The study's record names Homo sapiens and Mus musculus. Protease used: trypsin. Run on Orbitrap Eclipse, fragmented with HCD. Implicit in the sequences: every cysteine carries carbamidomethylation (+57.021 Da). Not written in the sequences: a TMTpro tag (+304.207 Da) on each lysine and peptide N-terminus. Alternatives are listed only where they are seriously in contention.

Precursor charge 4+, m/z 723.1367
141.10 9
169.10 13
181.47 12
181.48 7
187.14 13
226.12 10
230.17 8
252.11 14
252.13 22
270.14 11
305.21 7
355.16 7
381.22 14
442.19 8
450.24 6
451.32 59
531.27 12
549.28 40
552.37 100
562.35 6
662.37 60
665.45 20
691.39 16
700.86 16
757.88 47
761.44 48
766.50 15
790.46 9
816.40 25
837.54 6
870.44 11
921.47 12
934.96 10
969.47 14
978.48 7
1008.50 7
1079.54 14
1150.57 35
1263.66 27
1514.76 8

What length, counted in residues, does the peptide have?
Residue count: 21.

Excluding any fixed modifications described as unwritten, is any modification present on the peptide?
No, none.

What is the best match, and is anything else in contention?
EDLVCSAALHNPQESPATLTK [99%]

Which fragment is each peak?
{"141.10": "int PA-28", "169.10": "int PA", "226.12": "int PQ", "252.11": "int HN", "252.13": "int PAT-18", "270.14": "int PAT", "305.21": "intact tag", "355.16": "int PQE", "442.19": "int PQES", "451.32": "y1", "549.28": "b2", "552.37": "y2", "662.37": "b3", "665.45": "y3", "700.86": "b10(2+)", "757.88": "b11(2+)", "761.44": "b4", "766.50": "y4", "837.54": "y5", "870.44": "b13(2+)", "921.47": "b5", "934.96": "b14(2+)", "969.47": "b15-18(2+)", "978.48": "b15(2+)", "1008.50": "b6", "1079.54": "b7", "1150.57": "b8", "1263.66": "b9", "1514.76": "b11"}

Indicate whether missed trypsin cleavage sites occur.
It has none.